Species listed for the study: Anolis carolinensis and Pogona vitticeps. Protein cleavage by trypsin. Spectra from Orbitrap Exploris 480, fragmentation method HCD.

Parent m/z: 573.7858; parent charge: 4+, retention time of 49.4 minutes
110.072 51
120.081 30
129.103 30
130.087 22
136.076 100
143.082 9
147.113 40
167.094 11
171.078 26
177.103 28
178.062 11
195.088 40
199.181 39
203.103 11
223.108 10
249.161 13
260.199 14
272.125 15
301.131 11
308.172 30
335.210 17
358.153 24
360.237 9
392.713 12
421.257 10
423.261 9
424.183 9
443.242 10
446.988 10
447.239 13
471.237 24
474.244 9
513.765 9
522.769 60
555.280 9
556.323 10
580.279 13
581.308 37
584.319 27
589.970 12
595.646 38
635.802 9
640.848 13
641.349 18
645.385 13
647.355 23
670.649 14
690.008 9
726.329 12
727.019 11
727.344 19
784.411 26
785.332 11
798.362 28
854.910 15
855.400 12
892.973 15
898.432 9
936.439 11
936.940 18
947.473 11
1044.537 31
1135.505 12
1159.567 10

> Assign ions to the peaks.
{"147.113": "y(1)", "260.199": "y(2)", "423.261": "y(3)", "647.355": "y(5)", "784.411": "y(6)", "392.713": "y(6)^2", "947.473": "y(7)", "474.244": "y(7)^2", "1044.537": "y(8)", "522.769": "y(8)^2", "1159.567": "y(9)", "580.279": "y(9)^2", "726.329": "y(11)^2", "798.362": "y(13)^2", "854.910": "y(14)^2", "936.439": "y(15)^2", "727.019": "y(18)^3", "421.257": "b(4)", "584.319": "b(5)", "129.103": "y(1)-18", "130.087": "y(1)-17", "513.765": "y(8)-18^2", "635.802": "y(10)-18^2", "199.181": "a(2)", "556.323": "a(5)", "167.094": "int GH-28", "195.088": "int GH", "301.131": "int HY", "308.172": "int LGH", "358.153": "int GHY", "471.237": "int LGHY", "110.072": "H immonium", "136.076": "Y immonium", "936.940": "y(15)^2 13C"}

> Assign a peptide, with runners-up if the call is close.
  ILGHYIGSYEDPYHSHYIK, probability 0.99

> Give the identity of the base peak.
The peak at m/z 136.076 comes from Y immonium, that is, the immonium ion of tyrosine.

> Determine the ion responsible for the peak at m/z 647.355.
The annotation at m/z 647.355 is y(5), which stands for the last 5 residues (SHYIK), charge 1+.

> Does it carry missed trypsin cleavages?
None were missed.